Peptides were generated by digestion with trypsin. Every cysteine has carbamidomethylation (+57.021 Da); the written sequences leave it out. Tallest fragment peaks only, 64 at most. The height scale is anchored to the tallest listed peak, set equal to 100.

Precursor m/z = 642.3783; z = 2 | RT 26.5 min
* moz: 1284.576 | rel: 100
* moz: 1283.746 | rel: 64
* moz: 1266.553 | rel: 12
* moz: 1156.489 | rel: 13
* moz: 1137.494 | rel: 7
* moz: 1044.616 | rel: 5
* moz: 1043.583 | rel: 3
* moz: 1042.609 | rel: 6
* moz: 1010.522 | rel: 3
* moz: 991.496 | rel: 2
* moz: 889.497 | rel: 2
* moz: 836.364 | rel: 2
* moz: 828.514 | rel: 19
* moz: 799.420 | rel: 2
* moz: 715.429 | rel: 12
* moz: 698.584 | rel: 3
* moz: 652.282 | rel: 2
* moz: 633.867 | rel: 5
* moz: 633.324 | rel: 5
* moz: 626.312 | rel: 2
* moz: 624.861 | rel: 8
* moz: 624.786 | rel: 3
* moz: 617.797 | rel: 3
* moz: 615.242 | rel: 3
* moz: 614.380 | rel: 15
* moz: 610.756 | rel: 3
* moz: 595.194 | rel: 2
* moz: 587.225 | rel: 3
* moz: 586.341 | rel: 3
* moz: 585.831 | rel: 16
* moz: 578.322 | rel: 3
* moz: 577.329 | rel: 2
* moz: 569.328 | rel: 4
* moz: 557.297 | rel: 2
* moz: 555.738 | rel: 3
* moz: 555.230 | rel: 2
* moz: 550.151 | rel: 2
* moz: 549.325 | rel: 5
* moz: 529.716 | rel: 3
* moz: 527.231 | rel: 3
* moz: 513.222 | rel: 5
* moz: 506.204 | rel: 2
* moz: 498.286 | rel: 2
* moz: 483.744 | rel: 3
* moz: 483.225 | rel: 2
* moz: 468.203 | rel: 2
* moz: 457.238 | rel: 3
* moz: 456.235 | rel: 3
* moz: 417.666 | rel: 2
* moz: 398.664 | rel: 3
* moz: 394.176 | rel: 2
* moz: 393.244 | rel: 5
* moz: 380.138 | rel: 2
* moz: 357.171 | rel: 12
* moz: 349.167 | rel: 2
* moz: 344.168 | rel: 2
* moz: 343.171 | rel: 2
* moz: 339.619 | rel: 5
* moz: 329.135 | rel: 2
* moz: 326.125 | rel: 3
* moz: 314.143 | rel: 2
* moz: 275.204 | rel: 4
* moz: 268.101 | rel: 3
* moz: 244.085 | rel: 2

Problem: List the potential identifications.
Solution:
1. IQDVITPELKK (confidence 99%)

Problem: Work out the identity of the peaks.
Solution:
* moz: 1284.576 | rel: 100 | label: ?
* moz: 1283.746 | rel: 64 | label: prec
* moz: 1266.553 | rel: 12 | label: ?
* moz: 1156.489 | rel: 13 | label: ?
* moz: 1137.494 | rel: 7 | label: ?
* moz: 1044.616 | rel: 5 | label: ?
* moz: 1043.583 | rel: 3 | label: ?
* moz: 1042.609 | rel: 6 | label: y9
* moz: 1010.522 | rel: 3 | label: ?
* moz: 991.496 | rel: 2 | label: ?
* moz: 889.497 | rel: 2 | label: ?
* moz: 836.364 | rel: 2 | label: ?
* moz: 828.514 | rel: 19 | label: y7
* moz: 799.420 | rel: 2 | label: ?
* moz: 715.429 | rel: 12 | label: y6
* moz: 698.584 | rel: 3 | label: ?
* moz: 652.282 | rel: 2 | label: ?
* moz: 633.867 | rel: 5 | label: prec-NH3++
* moz: 633.324 | rel: 5 | label: ?
* moz: 626.312 | rel: 2 | label: ?
* moz: 624.861 | rel: 8 | label: ?
* moz: 624.786 | rel: 3 | label: ?
* moz: 617.797 | rel: 3 | label: ?
* moz: 615.242 | rel: 3 | label: ?
* moz: 614.380 | rel: 15 | label: y5
* moz: 610.756 | rel: 3 | label: ?
* moz: 595.194 | rel: 2 | label: ?
* moz: 587.225 | rel: 3 | label: ?
* moz: 586.341 | rel: 3 | label: ?
* moz: 585.831 | rel: 16 | label: y10++
* moz: 578.322 | rel: 3 | label: ?
* moz: 577.329 | rel: 2 | label: y10-NH3++
* moz: 569.328 | rel: 4 | label: b5
* moz: 557.297 | rel: 2 | label: ?
* moz: 555.738 | rel: 3 | label: ?
* moz: 555.230 | rel: 2 | label: ?
* moz: 550.151 | rel: 2 | label: ?
* moz: 549.325 | rel: 5 | label: ?
* moz: 529.716 | rel: 3 | label: ?
* moz: 527.231 | rel: 3 | label: ?
* moz: 513.222 | rel: 5 | label: ?
* moz: 506.204 | rel: 2 | label: ?
* moz: 498.286 | rel: 2 | label: ?
* moz: 483.744 | rel: 3 | label: ?
* moz: 483.225 | rel: 2 | label: ?
* moz: 468.203 | rel: 2 | label: ?
* moz: 457.238 | rel: 3 | label: ?
* moz: 456.235 | rel: 3 | label: b4
* moz: 417.666 | rel: 2 | label: ?
* moz: 398.664 | rel: 3 | label: ?
* moz: 394.176 | rel: 2 | label: ?
* moz: 393.244 | rel: 5 | label: ?
* moz: 380.138 | rel: 2 | label: ?
* moz: 357.171 | rel: 12 | label: b3
* moz: 349.167 | rel: 2 | label: ?
* moz: 344.168 | rel: 2 | label: ?
* moz: 343.171 | rel: 2 | label: ?
* moz: 339.619 | rel: 5 | label: ?
* moz: 329.135 | rel: 2 | label: ?
* moz: 326.125 | rel: 3 | label: ?
* moz: 314.143 | rel: 2 | label: ?
* moz: 275.204 | rel: 4 | label: y2
* moz: 268.101 | rel: 3 | label: ?
* moz: 244.085 | rel: 2 | label: ?

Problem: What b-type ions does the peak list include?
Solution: b3, b4 and b5.

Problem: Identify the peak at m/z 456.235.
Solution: Identity of m/z 456.235: b4 - the first 4 residues (IQDV), charge 1+.

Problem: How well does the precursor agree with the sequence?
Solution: The calculated m/z equals 642.3821; accordingly, the error equals -5.9 ppm.